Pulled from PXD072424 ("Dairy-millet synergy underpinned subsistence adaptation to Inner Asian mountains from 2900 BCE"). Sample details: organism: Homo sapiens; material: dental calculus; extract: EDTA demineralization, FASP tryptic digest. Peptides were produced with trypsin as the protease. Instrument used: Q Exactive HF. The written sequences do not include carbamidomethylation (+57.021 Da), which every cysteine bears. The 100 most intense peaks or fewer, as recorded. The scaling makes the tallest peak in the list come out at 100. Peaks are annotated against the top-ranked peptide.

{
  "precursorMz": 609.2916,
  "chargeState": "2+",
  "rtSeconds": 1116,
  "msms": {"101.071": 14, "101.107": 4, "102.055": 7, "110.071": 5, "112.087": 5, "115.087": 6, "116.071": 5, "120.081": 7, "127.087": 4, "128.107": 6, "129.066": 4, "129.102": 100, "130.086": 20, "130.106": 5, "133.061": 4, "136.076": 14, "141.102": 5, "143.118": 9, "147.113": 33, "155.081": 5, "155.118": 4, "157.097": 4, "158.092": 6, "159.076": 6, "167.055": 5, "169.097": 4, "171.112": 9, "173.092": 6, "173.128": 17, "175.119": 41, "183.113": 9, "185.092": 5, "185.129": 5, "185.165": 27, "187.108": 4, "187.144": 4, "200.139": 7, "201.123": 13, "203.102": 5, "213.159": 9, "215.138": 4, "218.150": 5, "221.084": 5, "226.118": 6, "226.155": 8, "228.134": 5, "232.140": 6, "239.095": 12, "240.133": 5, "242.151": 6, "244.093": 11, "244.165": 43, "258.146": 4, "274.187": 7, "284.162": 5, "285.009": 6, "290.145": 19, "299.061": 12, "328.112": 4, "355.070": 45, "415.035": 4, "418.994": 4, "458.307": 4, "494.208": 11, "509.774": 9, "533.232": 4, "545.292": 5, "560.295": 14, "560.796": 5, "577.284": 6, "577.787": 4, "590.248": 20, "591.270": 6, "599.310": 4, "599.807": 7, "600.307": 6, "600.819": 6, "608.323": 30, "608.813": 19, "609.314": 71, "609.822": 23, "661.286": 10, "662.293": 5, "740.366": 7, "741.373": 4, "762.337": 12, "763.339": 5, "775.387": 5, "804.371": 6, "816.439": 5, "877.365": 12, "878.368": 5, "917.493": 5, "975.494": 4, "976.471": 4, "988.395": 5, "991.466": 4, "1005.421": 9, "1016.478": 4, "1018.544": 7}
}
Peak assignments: 175.12 y1 +R, 290.15 y2 +D, 533.23 y5 +GAD, 590.25 y6 +G, 661.29 y7 +A, 762.34 y8 +T, 877.37 y9 +D, 1005.42 y10 +Q, 213.16 b2 +LV, 158.09 y1-NH3, 988.40 y10-NH3, 494.21 y10-H2O++, 185.17 a2, 244.09 int. GAD, 101.07 imm(Q), 112.09 imm(R-NH3), 662.29 y7 M+1, 763.34 y8 M+1, 878.37 y9 M+1
ID: LVQDTAGGADDR
Posterior probability: 99%
Could also be: none
Modified residues: none | Formula: C48H80N16O21 | Matched intensity: 22% | Measured neutral mass: 1216.569 Da